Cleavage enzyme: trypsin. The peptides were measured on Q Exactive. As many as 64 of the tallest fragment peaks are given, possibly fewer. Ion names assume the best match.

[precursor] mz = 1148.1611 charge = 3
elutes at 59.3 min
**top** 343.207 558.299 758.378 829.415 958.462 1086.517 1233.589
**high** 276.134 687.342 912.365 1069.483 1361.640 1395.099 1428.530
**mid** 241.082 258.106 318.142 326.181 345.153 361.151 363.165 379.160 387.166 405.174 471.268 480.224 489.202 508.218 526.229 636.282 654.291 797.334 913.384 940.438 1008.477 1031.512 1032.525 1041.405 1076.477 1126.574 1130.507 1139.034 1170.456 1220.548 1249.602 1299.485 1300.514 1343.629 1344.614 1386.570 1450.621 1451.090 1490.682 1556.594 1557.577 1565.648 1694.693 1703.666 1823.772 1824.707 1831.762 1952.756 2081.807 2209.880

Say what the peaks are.
y3 +PAR 343.207
y4 +Q 471.268
y5 +S 558.299
y6 +E 687.342
y7 +A 758.378
y8 +A 829.415
y9 +E 958.462
y10 +Q 1086.517
y11 +F 1233.589
y12 +Q 1361.640
y13 +E 1490.682
y24++ 1395.099
b3 +GAF 276.134
b4 +S 363.165
b5 +Y 526.229
b6 +Q 654.291
b13 1450.621
b14 +D 1565.648
b15 +E 1694.693
b16++ +E 912.365
b17 +E 1952.756
b18 +E 2081.807
b18++ 1041.405
b19 +Q 2209.880
y3-NH3 326.181
y9-H2O 940.438
y10-NH3 1069.483
y12-H2O 1343.629
y12-NH3 1344.614
y24-NH3++ 1386.570
b4-H2O 345.153
b5-H2O 508.218
b6-H2O 636.282
b20-NH3++ 1170.456
int(EQ) 258.106
int(SYQ-H2O) 361.151
int(SYQ) 379.160
int(EQF-H2O) 387.166
int(EQF) 405.174

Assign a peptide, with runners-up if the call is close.
GAFSYQPPRTDDDDEEEEQFQEAAESQPAR
Match probability: 0.99